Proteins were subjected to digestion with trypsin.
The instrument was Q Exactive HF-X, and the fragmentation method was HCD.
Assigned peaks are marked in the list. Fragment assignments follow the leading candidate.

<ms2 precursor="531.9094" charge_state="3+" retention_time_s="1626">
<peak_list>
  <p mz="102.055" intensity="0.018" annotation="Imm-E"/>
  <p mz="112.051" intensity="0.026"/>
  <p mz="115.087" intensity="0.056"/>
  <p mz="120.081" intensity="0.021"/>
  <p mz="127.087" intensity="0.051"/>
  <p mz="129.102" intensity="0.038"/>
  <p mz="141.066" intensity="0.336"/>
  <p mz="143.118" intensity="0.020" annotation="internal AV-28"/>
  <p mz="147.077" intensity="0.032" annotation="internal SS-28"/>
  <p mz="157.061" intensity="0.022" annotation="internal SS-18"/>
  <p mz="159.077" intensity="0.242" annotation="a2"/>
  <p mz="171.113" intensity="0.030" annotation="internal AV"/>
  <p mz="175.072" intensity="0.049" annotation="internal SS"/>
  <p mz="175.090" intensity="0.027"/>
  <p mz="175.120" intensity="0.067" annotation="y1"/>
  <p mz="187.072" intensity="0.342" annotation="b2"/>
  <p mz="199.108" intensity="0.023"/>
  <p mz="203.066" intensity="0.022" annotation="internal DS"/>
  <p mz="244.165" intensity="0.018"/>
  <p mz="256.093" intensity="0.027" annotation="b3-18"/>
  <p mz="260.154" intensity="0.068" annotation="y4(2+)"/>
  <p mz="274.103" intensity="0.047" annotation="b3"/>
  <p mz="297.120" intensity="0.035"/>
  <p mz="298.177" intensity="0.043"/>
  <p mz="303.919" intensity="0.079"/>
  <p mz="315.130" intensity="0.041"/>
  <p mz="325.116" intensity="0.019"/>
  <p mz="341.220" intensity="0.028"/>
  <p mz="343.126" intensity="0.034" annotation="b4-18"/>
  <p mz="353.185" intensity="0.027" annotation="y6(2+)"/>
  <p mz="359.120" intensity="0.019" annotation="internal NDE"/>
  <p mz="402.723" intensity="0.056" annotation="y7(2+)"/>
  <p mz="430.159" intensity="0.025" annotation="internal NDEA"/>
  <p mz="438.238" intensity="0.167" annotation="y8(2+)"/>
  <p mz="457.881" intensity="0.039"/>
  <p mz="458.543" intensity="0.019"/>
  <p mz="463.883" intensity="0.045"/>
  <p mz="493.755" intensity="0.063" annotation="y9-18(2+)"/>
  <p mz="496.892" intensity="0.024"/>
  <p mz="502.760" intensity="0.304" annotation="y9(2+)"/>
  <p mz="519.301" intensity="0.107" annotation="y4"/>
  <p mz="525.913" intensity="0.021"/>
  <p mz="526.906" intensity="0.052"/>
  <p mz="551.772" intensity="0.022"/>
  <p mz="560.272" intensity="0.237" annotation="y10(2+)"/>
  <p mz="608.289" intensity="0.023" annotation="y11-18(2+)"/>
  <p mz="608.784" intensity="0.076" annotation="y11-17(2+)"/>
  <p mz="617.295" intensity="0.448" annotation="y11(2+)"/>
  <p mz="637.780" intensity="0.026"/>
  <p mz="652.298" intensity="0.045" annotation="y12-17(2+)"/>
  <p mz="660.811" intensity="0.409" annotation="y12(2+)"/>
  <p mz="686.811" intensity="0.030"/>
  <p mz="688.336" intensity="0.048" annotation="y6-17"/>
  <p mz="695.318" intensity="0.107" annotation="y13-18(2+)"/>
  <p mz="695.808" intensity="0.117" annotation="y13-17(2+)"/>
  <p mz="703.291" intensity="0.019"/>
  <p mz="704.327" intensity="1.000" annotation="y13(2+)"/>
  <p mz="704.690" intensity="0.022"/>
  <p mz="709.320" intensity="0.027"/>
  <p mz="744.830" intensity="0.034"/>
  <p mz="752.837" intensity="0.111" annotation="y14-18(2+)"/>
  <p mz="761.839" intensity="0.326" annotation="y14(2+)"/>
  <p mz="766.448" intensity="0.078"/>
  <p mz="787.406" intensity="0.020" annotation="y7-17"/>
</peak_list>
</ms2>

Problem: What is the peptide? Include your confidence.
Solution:
1. ADSSNDEAVADTSRR, probability 99%

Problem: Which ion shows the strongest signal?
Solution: The peak at m/z 704.327 is y13(2+): the last 13 residues (SSNDEAVADTSRR), charge 2+.